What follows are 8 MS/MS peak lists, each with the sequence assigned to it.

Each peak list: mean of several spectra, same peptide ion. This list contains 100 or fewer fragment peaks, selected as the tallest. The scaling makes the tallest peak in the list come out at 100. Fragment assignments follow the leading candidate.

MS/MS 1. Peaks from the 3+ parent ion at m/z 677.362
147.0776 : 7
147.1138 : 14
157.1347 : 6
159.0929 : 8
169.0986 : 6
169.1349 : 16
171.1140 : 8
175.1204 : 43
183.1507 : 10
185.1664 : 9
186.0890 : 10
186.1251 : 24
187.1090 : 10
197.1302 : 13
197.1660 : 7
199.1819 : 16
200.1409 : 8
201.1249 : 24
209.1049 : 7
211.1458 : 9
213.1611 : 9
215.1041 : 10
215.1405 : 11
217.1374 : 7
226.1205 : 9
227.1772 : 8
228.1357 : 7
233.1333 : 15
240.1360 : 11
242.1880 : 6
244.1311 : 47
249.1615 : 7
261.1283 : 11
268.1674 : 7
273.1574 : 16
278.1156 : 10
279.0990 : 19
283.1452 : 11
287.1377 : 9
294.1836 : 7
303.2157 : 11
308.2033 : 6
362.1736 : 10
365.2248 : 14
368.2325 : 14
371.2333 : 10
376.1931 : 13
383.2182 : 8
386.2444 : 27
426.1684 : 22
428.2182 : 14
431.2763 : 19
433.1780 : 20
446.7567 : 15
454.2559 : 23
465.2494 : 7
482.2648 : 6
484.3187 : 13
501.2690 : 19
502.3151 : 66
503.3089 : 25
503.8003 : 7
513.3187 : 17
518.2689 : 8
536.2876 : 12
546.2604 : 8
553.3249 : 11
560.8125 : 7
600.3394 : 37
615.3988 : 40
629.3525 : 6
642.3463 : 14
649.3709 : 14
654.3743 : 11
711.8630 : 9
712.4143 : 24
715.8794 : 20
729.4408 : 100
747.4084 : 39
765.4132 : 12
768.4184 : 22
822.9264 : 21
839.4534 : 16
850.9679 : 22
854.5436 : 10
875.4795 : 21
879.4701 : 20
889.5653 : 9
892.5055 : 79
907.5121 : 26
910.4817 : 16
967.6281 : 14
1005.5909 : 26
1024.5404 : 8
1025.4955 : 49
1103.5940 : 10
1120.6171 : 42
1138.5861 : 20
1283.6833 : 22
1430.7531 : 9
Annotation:
mz,ion
175.1204,y1
186.1251,internal-GK
187.1090,internal-DV-CO
200.1409,internal-NL-CO
215.1041,internal-DV
228.1357,internal-NL
242.1880,internal-KL
273.1574,b3
278.1156,internal-YN
279.0990,internal-YD
303.2157,y2
308.2033,y5++
362.1736,internal-DVF
365.2248,y6++
368.2325,b4-H2O
386.2444,b4
426.1684,internal-FYD
431.2763,y3
446.7567,y7++
501.2690,b5
502.3151,y4
560.8125,y9++
600.3394,b6
615.3988,y5
629.3525,y15+++
642.3463,y10++
712.4143,y6-NH3
715.8794,y11++
729.4408,y6
747.4084,b7
765.4132,y12++
822.9264,y13++
875.4795,y7-NH3
879.4701,y14++
892.5055,y7
910.4817,b8
1005.5909,y8
1025.4955,b9
1103.5940,y9-NH3
1120.6171,y9
1138.5861,b10
1283.6833,y10
1430.7531,y11
Plausible peptides: {"SGKLDVFYDLYNLAQKR": "99%"}
Modified residues: none
Molecular formula: C93H144N24O27
Explained intensity: 59%
Protein: Tail-specific protease (prc, P23865)
Taxon: Escherichia coli

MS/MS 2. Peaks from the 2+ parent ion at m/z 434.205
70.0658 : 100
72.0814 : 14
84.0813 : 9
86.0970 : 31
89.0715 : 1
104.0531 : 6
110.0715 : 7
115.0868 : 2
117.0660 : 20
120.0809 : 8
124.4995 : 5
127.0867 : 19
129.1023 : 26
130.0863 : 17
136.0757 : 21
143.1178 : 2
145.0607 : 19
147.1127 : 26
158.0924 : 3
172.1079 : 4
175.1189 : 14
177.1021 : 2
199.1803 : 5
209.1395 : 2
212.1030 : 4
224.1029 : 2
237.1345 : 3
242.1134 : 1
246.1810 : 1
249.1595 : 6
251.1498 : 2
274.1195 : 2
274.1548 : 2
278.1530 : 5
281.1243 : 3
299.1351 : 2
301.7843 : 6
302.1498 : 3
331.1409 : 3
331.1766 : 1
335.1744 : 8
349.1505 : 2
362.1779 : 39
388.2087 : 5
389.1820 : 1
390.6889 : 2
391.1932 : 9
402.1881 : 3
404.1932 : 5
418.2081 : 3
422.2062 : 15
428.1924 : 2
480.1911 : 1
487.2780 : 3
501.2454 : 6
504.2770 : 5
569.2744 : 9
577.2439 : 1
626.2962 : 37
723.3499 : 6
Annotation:
mz,ion
70.0658,P immonium
84.0813,K-NH3 immonium
104.0531,M immonium
117.0660,a2
120.0809,F immonium
129.1023,y1-H2O
130.0863,y1-NH3
145.0607,b2
147.1127,y1
212.1030,internal-GPG
224.1029,b3-H2O
242.1134,b3
278.1530,y2
281.1243,b4-H2O
299.1351,b4
302.1498,internal-PGF
335.1744,y3
349.1505,internal-GFSG
362.1779,y7++
389.1820,internal-PGFS
390.6889,y8++
404.1932,y4-H2O
422.2062,y4
428.1924,b5-H2O
569.2744,y5
577.2439,internal-PGFSGM
626.2962,y6
723.3499,y7
Plausible peptides: {"SGPGFSGMK": "99%"}
Modified residues: none
Molecular formula: C37H58N10O12S
Explained intensity: 66%
Protein: Cytochrome bo(3) ubiquinol oxidase subunit 2 (cyoA, P0ABJ1)
Taxon: Escherichia coli

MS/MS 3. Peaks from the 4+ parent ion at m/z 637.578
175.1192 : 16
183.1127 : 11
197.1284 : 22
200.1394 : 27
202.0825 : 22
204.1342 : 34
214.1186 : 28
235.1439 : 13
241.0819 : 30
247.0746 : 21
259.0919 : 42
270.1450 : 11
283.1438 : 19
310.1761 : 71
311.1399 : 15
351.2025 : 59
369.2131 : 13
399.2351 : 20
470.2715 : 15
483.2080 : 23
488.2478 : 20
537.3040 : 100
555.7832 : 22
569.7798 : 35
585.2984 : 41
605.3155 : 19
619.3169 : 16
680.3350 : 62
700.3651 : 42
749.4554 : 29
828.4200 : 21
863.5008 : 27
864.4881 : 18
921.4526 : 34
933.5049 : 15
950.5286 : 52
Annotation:
mz,ion
202.0825,internal-SN
214.1186,internal-VN
283.1438,internal-FY-CO
310.1761,y2
311.1399,internal-FY
399.2351,b3
470.2715,b4
488.2478,b8++
537.3040,y4
569.7798,b9++
585.2984,b5
619.3169,b10++
749.4554,y6
828.4200,b7
863.5008,y7
933.5049,y8-NH3
950.5286,y8
Plausible peptides: {"RLEADKDFYVC[+57.0215]SLSNLVNIYK": "99%"}
Modified residues: carbamidomethylation on C11
Molecular formula: C114H179N29O35S
Explained intensity: 51%
Protein: Glutamate synthase [NADPH] large chain (gltB, P09831)
Taxon: Escherichia coli

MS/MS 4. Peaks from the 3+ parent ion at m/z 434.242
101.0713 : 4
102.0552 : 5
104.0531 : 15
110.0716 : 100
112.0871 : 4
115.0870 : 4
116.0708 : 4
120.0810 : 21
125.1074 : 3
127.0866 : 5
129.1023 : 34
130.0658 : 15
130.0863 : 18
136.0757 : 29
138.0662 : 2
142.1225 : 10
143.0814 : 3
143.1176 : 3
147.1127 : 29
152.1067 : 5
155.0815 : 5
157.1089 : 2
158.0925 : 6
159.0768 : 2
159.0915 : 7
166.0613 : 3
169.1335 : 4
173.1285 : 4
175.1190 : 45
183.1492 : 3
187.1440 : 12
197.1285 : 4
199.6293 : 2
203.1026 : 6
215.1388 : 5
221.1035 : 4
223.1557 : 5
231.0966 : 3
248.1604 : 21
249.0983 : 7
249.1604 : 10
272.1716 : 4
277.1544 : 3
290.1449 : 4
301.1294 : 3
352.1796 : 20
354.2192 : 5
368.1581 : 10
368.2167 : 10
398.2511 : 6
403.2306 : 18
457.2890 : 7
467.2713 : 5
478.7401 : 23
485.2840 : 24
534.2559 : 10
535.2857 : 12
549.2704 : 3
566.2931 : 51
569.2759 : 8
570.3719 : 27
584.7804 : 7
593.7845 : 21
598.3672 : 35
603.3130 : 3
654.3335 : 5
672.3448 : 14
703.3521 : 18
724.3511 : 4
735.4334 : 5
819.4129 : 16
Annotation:
mz,ion
101.0713,Q immonium
110.0716,H immonium
112.0871,R-NH3 immonium
127.0866,b2-NH3++
136.0757,Y immonium
157.1089,y1-H2O
158.0925,y1-NH3
175.1190,y1
199.6293,b3++
249.1604,internal-YL-CO
277.1544,internal-YL
290.1449,y2
301.1294,internal-HY
352.1796,y5++
368.2167,b6++
398.2511,b3
403.2306,y3
457.2890,a4
467.2713,b4-H2O
485.2840,b4
549.2704,y4-NH3
566.2931,y4
570.3719,a5
598.3672,b5
703.3521,y5
735.4334,b6
Plausible peptides: {"RIQSIHYLDR": "99%"}
Modified residues: none
Molecular formula: C57H93N19O16
Explained intensity: 52%
Protein: Fructose-1,6-bisphosphatase 1 class 2 (glpX, P0A9C9)
Taxon: Escherichia coli

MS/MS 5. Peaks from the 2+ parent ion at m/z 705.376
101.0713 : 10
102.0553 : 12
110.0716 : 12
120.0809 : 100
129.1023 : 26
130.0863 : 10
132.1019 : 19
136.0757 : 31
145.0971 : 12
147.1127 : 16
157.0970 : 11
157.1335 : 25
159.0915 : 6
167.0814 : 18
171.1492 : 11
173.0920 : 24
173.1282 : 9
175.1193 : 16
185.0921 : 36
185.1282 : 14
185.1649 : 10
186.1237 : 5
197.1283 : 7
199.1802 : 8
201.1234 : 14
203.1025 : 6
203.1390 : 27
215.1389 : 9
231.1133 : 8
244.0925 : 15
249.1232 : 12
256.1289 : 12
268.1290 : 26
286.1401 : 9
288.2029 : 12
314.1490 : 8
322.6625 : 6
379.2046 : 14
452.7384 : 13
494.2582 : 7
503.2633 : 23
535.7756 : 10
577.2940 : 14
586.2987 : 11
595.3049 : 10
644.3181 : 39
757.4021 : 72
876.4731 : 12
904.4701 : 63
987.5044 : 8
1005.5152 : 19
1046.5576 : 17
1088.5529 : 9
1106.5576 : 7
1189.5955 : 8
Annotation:
mz,ion
102.0553,E immonium
120.0809,F immonium
132.1019,y1
145.0971,internal-TA-CO
173.0920,internal-TA
185.0921,internal-TT-H2O
185.1282,y2-H2O
203.1025,internal-TT
203.1390,y2
231.1133,internal-FT-H2O
244.0925,internal-NE
249.1232,internal-FT
379.2046,b6++
452.7384,b7++
494.2582,b8-H2O++
503.2633,b8++
595.3049,b10-H2O++
644.3181,b5
757.4021,b6
876.4731,a7
904.4701,b7
987.5044,b8-H2O
1005.5152,b8
1088.5529,b9-H2O
1106.5576,b9
1189.5955,b10-H2O
Plausible peptides: {"RMLNELFTTTAI": "99%"}
Modified residues: none
Molecular formula: C62H104N16O19S
Explained intensity: 61%
Protein: dTDP-4-dehydrorhamnose reductase (rfbD, P37760)
Taxon: Escherichia coli

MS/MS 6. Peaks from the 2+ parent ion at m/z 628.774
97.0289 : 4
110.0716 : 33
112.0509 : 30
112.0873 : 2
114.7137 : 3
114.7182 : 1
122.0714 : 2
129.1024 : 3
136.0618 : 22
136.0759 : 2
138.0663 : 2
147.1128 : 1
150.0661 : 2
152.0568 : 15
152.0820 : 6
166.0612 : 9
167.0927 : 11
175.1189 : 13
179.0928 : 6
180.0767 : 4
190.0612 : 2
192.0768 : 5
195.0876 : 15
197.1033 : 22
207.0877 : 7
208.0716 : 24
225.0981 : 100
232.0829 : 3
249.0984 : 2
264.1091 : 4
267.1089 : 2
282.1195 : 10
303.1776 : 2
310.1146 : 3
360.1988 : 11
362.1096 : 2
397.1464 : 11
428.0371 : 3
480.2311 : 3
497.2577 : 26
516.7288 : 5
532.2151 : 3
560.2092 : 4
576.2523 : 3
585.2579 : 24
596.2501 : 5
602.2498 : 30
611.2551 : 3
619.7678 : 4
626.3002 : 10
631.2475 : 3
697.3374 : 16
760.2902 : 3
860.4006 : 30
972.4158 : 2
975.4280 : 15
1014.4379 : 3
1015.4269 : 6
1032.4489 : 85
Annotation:
mz,ion
110.0716,H immonium
112.0873,R-NH3 immonium
136.0759,Y immonium
167.0927,internal-HG-CO
175.1189,y1
195.0876,internal-HG
197.1033,a2
207.0877,b2-H2O
225.0981,b2
249.0984,internal-EH-H2O
264.1091,b3-H2O
267.1089,internal-EH
282.1195,b3
303.1776,y2
310.1146,internal-HGD
360.1988,y3
397.1464,b4
480.2311,y4-NH3
497.2577,y4
516.7288,y9++
532.2151,a5
560.2092,b5
576.2523,y10-H2O++
585.2579,y10++
619.7678,p-H2O++
626.3002,y5
631.2475,b6
697.3374,y6
760.2902,b7
860.4006,y7
975.4280,y8
1014.4379,y9-H2O
1015.4269,y9-NH3
1032.4489,y9
Plausible peptides: {"SHGDYAEHGQR": "99%"}
Modified residues: none
Molecular formula: C51H73N19O19
Explained intensity: 73%
Protein: Pyruvate kinase I (pykF, P0AD61)
Taxon: Escherichia coli

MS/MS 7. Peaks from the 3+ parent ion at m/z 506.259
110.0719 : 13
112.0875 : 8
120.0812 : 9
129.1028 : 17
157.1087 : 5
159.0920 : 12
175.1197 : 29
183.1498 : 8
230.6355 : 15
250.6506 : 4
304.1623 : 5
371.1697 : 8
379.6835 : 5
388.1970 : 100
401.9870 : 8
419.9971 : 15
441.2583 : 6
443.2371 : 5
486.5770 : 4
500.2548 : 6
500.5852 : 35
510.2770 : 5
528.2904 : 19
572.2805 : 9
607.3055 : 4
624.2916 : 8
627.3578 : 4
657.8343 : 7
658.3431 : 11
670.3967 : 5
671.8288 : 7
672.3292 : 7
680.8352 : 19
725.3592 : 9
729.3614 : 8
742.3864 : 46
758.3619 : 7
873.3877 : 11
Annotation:
mz,ion
112.0875,R-NH3 immonium
157.1087,y1-H2O
159.0920,W immonium
175.1197,y1
230.6355,y3++
304.1623,y2
379.6835,y5-NH3++
388.1970,y5++
441.2583,b4
443.2371,y3-NH3
500.2548,p-H2O+++
500.5852,p-NH3+++
510.2770,b5-H2O
528.2904,b5
572.2805,y4-NH3
607.3055,b10++
624.2916,y10++
627.3578,b6
671.8288,b11++
672.3292,b11++ iso1
680.8352,y11++
725.3592,b7-NH3
742.3864,b7
758.3619,y5-NH3
873.3877,y6-NH3
Plausible peptides: {"RLGNSVDWERER": "99%"}
Modified residues: none
Molecular formula: C63H101N23O21
Explained intensity: 77%
Protein: Valine--tRNA ligase (valS, P07118)
Taxon: Escherichia coli

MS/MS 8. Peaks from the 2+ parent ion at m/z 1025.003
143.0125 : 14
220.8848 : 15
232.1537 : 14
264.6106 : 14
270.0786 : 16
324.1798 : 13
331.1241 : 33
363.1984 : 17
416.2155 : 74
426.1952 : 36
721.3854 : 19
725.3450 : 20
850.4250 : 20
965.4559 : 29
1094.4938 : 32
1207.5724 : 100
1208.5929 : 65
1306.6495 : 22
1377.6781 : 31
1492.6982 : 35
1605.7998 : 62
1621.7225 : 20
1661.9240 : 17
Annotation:
mz,ion
331.1241,b4
363.1984,y3
426.1952,b5-H2O
721.3854,y7
725.3450,b8-H2O
850.4250,y8
965.4559,y9
1094.4938,y10
1207.5724,y11
1208.5929,y11 iso1
1306.6495,y12
1377.6781,y13
1492.6982,y14
1605.7998,y15
Plausible peptides: {"SADGILDAVLEDEGTTVTSR": "99%"}
Modified residues: none
Molecular formula: C84H141N23O36
Explained intensity: 73%
Protein: Dihydrolipoyllysine-residue succinyltransferase component of 2-oxoglutarate dehydrogenase complex (sucB, P0AFG6)
Taxon: Escherichia coli

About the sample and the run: The sample material stems from Escherichia coli. The fragments were produced by HCD.